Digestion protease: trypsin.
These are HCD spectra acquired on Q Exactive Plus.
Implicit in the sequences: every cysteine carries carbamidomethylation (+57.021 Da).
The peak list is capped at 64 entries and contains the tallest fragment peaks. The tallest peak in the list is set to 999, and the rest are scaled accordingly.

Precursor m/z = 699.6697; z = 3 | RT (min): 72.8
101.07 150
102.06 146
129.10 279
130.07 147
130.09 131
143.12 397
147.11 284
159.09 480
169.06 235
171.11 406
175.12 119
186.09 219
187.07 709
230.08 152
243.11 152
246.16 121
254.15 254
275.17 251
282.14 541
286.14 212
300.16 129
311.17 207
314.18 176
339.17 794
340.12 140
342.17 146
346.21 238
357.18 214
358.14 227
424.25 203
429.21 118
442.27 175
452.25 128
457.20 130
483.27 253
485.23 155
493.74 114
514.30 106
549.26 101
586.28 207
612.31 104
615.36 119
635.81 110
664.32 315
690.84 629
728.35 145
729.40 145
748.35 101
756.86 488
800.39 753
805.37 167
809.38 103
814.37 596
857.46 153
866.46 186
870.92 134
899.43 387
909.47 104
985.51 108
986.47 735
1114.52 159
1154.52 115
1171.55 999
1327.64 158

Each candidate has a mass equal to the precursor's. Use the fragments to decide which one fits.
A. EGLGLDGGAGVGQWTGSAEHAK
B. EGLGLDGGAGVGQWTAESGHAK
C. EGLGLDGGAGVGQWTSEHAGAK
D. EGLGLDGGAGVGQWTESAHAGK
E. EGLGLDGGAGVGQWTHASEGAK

C, peptide EGLGLDGGAGVGQWTSEHAGAK.

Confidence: 0.99
Assignments:
mz,ion
147.11,y1 +K
275.17,y3 +GA
346.21,y4 +A
483.27,y5 +H
612.31,y6 +E
800.39,y8 +TS
986.47,y9 +W
493.74,y9 2+
1114.52,y10 +Q
1171.55,y11 +G
586.28,y11 2+
635.81,y12 2+ +V
1327.64,y13 +G
664.32,y13 2+
728.35,y15 2+ +GA
756.86,y16 2+ +G
814.37,y17 2+ +D
870.92,y18 2+ +L
899.43,y19 2+ +G
187.07,b2 +EG
300.16,b3 +L
357.18,b4 +G
129.10,y1-H2O
130.09,y1-NH3
485.23,y9-NH3 2+
1154.52,y11-NH3
748.35,y16-NH3 2+
805.37,y17-H2O 2+
169.06,b2-H2O
282.14,b3-H2O
339.17,b4-H2O
452.25,b5-H2O
809.38,b10-H2O
102.06,a1
143.12,int(GL-CO)
171.11,int(GL)
186.09,int(GQ)
230.08,int(DGG)
243.11,int(GGAG)
286.14,int(GLD)
342.17,int(GVGQ)
101.07,Imm-Q
159.09,Imm-W